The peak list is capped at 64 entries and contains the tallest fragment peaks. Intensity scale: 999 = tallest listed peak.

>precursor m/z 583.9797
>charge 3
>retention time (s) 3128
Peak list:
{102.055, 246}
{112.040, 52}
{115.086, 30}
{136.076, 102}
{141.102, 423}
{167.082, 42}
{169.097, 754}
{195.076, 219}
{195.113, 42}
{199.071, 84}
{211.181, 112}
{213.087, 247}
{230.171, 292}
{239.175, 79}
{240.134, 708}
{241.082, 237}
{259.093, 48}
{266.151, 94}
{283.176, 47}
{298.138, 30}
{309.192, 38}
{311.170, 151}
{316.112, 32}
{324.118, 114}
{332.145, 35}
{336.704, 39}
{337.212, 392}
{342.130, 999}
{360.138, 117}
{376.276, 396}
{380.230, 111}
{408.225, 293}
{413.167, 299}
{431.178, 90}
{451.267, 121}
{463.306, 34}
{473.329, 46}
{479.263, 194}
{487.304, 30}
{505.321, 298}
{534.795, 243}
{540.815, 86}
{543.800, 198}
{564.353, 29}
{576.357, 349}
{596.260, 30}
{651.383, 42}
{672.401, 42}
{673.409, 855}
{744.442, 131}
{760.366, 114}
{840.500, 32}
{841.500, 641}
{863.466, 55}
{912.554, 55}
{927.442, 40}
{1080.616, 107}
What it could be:
- (ac)-SETAPAAPAAPAPAEK(tmt)	confident, 99%
Formula: C74[13C]4H125N18[15N]O26 | Calculated mass: 1748.9148 Da | Matched intensity: 77% | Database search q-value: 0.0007 | Protein: Histone H1.4 (H1-4, P43274) | Protein positions: 2-17 | Taxon: Mus musculus | Measured neutral mass: 1748.917 Da | Stretches of unproven order: S1-E2, P5-A7, P8-A10
Assigned peaks:
376.276 y1
505.321 y2
576.357 y3
673.409 y4
337.212 y4++
744.442 y5
841.500 y6
1080.616 y9
540.815 y9++
259.093 b2
360.138 b3
431.178 b4
487.304 y2-H2O
651.383 y12-H2O++
241.082 b2-H2O
342.130 b3-H2O
413.167 b4-H2O
102.055 a1
332.145 a3
141.102 internal AP-CO
169.097 internal AP
240.134 internal APA
266.151 internal PAP
298.138 internal PAE
311.170 internal APAA
408.225 internal PAAPA
479.263 internal PAAPAA
230.171 tag ion

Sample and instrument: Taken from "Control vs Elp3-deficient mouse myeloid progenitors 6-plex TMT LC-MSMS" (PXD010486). Species of origin: Mus musculus. Sample conditions: material: bone marrow myeloid progenitor cells (Lineage- Sca1- Kit+); genotypes mixed: control (Elp3 floxed) and Elp3-deficient (Elp3 floxed vav-iCre), 3 each. The protein sample was treated with trypsin for digestion. Instrument used: Q Exactive.